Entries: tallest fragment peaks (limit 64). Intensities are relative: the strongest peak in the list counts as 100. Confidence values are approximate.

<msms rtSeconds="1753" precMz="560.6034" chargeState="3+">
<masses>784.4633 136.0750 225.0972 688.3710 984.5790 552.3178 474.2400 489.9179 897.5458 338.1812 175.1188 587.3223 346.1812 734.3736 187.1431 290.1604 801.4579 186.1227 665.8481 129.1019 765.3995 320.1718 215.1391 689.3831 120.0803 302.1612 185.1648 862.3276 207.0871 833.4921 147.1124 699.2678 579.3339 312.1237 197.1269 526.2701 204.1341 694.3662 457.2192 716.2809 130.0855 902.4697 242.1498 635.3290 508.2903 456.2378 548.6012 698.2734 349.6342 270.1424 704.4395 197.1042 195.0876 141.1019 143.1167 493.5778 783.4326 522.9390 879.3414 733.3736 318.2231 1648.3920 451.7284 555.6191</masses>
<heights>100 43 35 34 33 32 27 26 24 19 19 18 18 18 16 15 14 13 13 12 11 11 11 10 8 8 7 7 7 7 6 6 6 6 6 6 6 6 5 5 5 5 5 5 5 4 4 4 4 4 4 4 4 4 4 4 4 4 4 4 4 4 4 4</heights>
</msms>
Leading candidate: QAEENSGYLTLQGNR
Estimated confidence: 0.99
Elemental formula: C69H110N22O27
Calculated mass: 1678.7911 Da
Explained peaks: Y immonium 136.0750, y1 175.1188, y3 346.1812, y4-NH3 457.2192, y4 474.2400, y5 587.3223, y6 688.3710, b7-H2O 698.2734, b7 716.2809, y7 801.4579, b8 879.3414

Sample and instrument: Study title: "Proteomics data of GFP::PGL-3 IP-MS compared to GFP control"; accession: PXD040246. Sample source (organism): Caenorhabditis elegans. Sample details: material: embryos; treatment: heat stress (26 °C); extract: GFP-Trap immunoprecipitation. The proteins underwent trypsin digestion. MS/MS on Orbitrap Exploris 480, fragmentation by HCD.